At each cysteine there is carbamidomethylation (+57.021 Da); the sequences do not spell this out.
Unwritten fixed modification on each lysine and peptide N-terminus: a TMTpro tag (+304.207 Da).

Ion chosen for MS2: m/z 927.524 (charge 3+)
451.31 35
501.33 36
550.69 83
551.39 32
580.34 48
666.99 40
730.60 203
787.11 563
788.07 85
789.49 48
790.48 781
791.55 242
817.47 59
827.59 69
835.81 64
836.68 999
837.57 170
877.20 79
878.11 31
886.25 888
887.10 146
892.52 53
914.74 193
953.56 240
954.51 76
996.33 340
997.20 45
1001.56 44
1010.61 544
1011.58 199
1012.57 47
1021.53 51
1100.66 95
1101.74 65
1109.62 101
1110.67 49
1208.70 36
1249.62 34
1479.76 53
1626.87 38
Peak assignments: 451.31 (y1) | 501.33 (b7(2+)) | 550.69 (b8(2+)) | 580.34 (y2) | 730.60 (b11(2+)) | 787.11 (b12(2+)) | 789.49 (a5) | 790.48 (y4) | 791.55 (y4 isotope) | 817.47 (b5) | 827.59 (b13-H2O(2+)) | 836.68 (b13(2+)) | 877.20 (b14-H2O(2+)) | 886.25 (b14(2+)) | 914.74 (b15(2+)) | 953.56 (y5) | 954.51 (y5 isotope) | 996.33 (b16(2+)) | 1001.56 (b7) | 1010.61 (y6) | 1011.58 (y6 isotope) | 1100.66 (b8) | 1101.74 (b8 isotope) | 1109.62 (y7) | 1110.67 (y7 isotope) | 1208.70 (y8)
Peptide matches:
* VGDQILAVDDEIVVGYPIEK	0.99
PTMs: only the fixed ones
Chemical formula: C114[13C]14H208N24[15N]4O39
Calculated mass: 2779.5505 Da
Explained intensity: 87%
Cleavages seen: 11 of 19
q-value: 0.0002
Protein match: Multiple PDZ domain protein (MPDZ, O75970)
Location: 1525-1544

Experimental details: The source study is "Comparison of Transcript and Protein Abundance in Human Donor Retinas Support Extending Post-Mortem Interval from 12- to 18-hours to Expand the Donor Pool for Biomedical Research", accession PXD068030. The sample was obtained from Homo sapiens. Conditions of this sample: material: retina (macular punch inferior to fovea); mixed in multiplex: post-mortem interval 12 h and 18 h, 7 donors; fraction: high pH fraction 24% acetonitrile. Protein cleavage by trypsin. The instrument was Orbitrap Eclipse, and the fragmentation method was CID. Fragment tolerance: 0.5 m/z.